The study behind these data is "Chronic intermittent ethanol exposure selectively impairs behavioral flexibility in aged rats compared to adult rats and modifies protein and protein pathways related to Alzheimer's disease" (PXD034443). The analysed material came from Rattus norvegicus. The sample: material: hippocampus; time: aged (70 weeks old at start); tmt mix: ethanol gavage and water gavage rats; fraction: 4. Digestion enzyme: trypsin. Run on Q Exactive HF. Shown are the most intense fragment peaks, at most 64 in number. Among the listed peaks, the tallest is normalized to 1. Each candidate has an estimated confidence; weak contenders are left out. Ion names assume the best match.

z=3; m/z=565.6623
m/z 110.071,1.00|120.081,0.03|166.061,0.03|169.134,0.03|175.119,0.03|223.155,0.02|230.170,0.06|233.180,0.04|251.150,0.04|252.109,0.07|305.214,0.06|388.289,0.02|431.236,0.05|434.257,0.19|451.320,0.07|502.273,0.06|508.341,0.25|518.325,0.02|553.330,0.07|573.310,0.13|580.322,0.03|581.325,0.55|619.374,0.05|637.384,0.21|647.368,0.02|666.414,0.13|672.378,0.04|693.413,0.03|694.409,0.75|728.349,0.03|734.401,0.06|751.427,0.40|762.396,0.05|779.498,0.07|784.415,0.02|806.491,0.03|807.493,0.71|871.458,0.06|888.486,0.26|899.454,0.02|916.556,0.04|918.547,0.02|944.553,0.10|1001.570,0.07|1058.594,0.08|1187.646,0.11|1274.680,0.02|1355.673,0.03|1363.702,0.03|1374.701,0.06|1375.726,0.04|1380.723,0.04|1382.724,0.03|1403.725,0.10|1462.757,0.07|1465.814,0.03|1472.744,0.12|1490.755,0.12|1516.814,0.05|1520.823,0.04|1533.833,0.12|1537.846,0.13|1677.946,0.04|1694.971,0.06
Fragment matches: 110.07 -> immonium H, 120.08 -> immonium F, 223.16 -> int LH-CO, 251.15 -> int LH, 252.11 -> int HN, 305.21 -> intact tag, 434.26 -> b1, 451.32 -> y1, 508.34 -> y2, 553.33 -> a2, 581.33 -> b2, 619.37 -> y3-H2O, 637.38 -> y3, 666.41 -> a3, 694.41 -> b3, 734.40 -> y4-NH3, 751.43 -> y4, 779.50 -> a4, 807.49 -> b4, 871.46 -> y5-NH3, 888.49 -> y5, 916.56 -> a5, 944.55 -> b5, 1001.57 -> y6, 1058.59 -> b6, 1187.65 -> b7, 1694.97 -> prec
ID: [TMTpro]-EFILHNEGK[TMTpro] (0.99)
Mods: a TMTpro tag on the N-terminus and a TMTpro tag on K9 | Error: +0.1 ppm | Matched intensity: 75% | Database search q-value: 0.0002 | Precursor neutral mass: 1693.965 Da